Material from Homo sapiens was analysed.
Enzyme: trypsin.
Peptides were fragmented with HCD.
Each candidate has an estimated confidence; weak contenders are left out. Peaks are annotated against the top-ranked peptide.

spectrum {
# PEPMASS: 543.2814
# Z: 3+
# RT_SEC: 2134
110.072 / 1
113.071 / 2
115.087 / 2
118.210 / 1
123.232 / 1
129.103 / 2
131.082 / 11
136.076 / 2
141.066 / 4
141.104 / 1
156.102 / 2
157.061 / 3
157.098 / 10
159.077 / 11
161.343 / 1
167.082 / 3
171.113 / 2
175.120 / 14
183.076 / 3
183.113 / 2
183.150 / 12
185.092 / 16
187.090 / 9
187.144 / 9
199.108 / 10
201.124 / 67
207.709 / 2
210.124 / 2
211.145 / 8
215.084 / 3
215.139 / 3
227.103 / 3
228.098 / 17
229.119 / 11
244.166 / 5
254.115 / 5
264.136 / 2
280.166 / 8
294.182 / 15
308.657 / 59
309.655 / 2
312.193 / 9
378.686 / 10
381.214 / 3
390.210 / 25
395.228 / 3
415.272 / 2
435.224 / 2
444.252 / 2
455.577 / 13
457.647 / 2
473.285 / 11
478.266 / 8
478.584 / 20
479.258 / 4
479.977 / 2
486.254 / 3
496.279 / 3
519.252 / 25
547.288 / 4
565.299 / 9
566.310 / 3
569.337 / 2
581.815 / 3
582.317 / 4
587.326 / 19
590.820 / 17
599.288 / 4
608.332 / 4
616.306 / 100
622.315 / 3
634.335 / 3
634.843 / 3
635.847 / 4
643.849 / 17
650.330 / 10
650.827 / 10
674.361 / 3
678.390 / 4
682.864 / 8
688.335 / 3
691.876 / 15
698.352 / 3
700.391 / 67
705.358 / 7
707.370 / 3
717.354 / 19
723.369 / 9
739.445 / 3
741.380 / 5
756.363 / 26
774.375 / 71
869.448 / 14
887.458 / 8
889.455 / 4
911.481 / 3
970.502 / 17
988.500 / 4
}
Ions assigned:
m/z 131.082: a2
m/z 141.066: b2-H2O
m/z 157.098: SP-CO internal
m/z 159.077: b2
m/z 167.082: SP-H2O internal
m/z 171.113: IG internal
m/z 175.120: y1
m/z 183.150: PL-CO internal
m/z 185.092: SP internal
m/z 187.144: LT-CO internal
m/z 199.108: TP internal
m/z 211.145: PL internal
m/z 215.139: LT internal
m/z 227.103: PE internal
m/z 228.098: b3-H2O
m/z 294.182: PLT-H2O internal
m/z 308.657: y5++
m/z 312.193: PLT internal
m/z 378.686: y7-H2O++
m/z 390.210: y3
m/z 395.228: PSPL internal
m/z 435.224: y8-H2O++
m/z 496.279: PSPLT internal
m/z 519.252: y4
m/z 590.820: y11-H2O++
m/z 616.306: y5
m/z 622.315: b7-H2O
m/z 634.335: y12-H2O++
m/z 682.864: y13-H2O++
m/z 717.354: y6
m/z 723.369: b8-H2O
m/z 741.380: b8
m/z 756.363: y7-H2O
m/z 774.375: y7
m/z 869.448: y8-H2O
m/z 887.458: y8
m/z 911.481: b10
m/z 970.502: y9-H2O
m/z 988.500: y9
Match: ASSPSPLTIGTPESQR - 0.99
Modifications: none
Chemical formula: C68H114N20O26
Calculated monoisotopic mass: 1626.8213 Da
Precursor mass error: +0.6 ppm
Explained intensity: 59%
Cleavages seen: 9 of 15